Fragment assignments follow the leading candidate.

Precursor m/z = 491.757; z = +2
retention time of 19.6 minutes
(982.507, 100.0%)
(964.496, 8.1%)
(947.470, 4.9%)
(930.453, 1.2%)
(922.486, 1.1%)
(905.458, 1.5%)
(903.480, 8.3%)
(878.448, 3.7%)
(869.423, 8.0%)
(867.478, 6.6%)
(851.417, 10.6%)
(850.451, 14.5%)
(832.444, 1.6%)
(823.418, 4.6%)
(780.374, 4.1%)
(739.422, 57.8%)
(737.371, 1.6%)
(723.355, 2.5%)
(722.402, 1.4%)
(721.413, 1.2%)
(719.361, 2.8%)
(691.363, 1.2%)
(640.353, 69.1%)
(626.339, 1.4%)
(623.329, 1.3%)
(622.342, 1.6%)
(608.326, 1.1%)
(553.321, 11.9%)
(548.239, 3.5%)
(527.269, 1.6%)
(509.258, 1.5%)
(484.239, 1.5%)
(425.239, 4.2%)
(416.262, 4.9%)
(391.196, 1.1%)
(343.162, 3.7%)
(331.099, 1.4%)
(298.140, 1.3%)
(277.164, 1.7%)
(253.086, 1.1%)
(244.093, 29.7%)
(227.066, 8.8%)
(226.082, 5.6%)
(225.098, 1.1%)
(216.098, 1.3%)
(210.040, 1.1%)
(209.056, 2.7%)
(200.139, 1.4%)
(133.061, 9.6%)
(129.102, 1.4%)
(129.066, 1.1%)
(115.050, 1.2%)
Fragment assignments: 416.262 = y4 | 553.321 = y5 | 277.164 = y5^2 | 640.353 = y6 | 739.422 = y7 | 867.478 = y8 | 244.093 = b2 | 343.162 = b3 | 723.355 = b6 | 780.374 = b7 | 851.417 = b8 | 622.342 = y6-18 | 623.329 = y6-17 | 721.413 = y7-18 | 722.402 = y7-17 | 850.451 = y8-17 | 425.239 = y8-18^2 | 226.082 = b2-18 | 227.066 = b2-17 | 216.098 = a2 | 823.418 = a8 | 982.507 = prec | 129.066 = int(GA) | 225.098 = int(SH)
Peptide: DQVSHRGAL
Match confidence: 99%
Next best: none
PTMs: none | Molecular formula: C40H67N15O14 | Share of listed intensity explained: 82% | Backbone bonds with an ion: 8 of 8 | Taxon: Homo sapiens | Order not fixed by the main ion series: none

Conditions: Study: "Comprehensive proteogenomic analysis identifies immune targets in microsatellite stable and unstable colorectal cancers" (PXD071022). The sample analysed here came from Homo sapiens. Recorded for this sample: material: primary tumor tissue (colon); clinical group: colorectal adenocarcinoma; extract: HLA class I peptides (W6/32 immunoprecipitation). The peptides were not produced by a protease digestion step. Acquired on Orbitrap Ascend.